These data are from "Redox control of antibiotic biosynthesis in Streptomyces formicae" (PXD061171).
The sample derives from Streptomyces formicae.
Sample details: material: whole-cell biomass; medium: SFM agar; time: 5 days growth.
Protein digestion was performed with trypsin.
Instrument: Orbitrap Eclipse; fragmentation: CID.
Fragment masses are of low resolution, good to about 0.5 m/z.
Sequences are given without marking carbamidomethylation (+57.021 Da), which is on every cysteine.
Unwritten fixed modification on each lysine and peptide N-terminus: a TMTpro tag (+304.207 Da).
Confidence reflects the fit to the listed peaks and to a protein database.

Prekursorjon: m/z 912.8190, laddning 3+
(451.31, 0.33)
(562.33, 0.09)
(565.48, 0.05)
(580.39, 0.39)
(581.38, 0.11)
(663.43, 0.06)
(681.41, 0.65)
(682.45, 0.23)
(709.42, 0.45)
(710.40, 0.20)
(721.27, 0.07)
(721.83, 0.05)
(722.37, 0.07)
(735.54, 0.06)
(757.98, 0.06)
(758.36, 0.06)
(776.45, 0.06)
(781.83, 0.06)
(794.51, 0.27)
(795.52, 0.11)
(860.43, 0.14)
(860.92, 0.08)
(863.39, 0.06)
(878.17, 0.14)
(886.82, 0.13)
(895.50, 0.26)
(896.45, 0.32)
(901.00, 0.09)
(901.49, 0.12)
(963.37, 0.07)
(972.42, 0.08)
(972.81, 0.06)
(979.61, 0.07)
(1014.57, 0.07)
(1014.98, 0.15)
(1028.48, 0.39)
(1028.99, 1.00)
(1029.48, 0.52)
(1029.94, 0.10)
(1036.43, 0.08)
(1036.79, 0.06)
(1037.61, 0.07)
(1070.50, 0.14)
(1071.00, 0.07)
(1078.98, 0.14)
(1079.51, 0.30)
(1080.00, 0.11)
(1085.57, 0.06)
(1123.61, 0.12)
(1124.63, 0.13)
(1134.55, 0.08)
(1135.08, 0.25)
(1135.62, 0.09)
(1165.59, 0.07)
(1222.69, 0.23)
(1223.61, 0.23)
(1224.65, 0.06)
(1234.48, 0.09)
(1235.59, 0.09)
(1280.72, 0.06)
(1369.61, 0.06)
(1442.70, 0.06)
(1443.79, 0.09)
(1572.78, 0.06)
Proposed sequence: LFGSPPGYVGYEEGGQLTEK [firm]
PTMs: only the fixed ones
Calculated mass: 2735.4303 Da
Precursor mass error: +1.8 ppm
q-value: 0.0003
Order not fixed by the main ion series: L1-F2, G3-S4, P5-Y8, G10-Y11, E13-G14, G15-Q16
Peak identities: 451.31 = y1, 580.39 = y2, 681.41 = y3, 794.51 = y4, 979.61 = y6, 1165.59 = y8, 757.98 = y11(2+), 1014.98 = y16(2+), 565.48 = b2, 709.42 = b4, 1123.61 = b8, 1222.69 = b9, 1442.70 = b11, 722.37 = b11(2+), 1028.99 = b17(2+), 1079.51 = b18(2+), 663.43 = y3-18, 776.45 = y4-18, 1134.55 = b19-18(2+), 562.33 = y2-18 or b8(2+), 1070.50 = b18-18(2+) or b18-17(2+), 581.38 = y2 isotope, 682.45 = y3 isotope, 710.40 = b4 isotope, 795.52 = y4 isotope